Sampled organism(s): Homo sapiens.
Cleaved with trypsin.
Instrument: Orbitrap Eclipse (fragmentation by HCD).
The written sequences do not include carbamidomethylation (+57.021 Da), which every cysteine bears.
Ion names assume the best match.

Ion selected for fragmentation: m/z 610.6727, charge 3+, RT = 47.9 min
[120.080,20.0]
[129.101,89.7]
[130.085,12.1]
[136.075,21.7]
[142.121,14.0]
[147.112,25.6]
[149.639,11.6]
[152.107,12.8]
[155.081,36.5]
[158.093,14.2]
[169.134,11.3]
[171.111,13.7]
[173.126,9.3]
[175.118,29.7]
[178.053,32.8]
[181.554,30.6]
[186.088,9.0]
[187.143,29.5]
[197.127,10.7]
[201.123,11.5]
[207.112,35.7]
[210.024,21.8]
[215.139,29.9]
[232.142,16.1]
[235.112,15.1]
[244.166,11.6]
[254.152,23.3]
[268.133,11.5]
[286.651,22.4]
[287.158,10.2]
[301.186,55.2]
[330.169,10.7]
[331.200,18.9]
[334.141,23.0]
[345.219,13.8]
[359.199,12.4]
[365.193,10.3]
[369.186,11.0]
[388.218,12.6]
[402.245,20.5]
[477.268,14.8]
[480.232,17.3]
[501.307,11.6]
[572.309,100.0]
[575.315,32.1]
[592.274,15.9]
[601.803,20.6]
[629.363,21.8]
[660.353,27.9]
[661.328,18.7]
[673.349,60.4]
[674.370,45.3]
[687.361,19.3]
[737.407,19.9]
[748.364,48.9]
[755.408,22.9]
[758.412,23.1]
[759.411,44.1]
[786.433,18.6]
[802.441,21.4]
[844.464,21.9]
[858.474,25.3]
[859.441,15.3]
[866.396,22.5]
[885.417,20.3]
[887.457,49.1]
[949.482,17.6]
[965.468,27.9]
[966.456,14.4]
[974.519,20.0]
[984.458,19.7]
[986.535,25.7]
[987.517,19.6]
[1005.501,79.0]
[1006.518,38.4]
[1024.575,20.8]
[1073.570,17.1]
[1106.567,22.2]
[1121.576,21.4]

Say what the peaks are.
imm. F	120.080
y1-NH3	158.093
y1	175.118
y2	232.142
y4	402.245
y5	501.307
y6	629.363
b5	660.353
y14-NH3++	755.408
b6	759.411
y8	844.464
b7	858.474
b8	986.535
b9	1073.570

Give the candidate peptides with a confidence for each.
  RFVQEVVQSQQVAVGR, probability 0.99
Likely interfering peptide: VKLESPTVSTLTPSSPGK/3 at m/z 610.01, with y1 147.112, y3 301.186, y4 388.218, y7 673.349, y8 786.433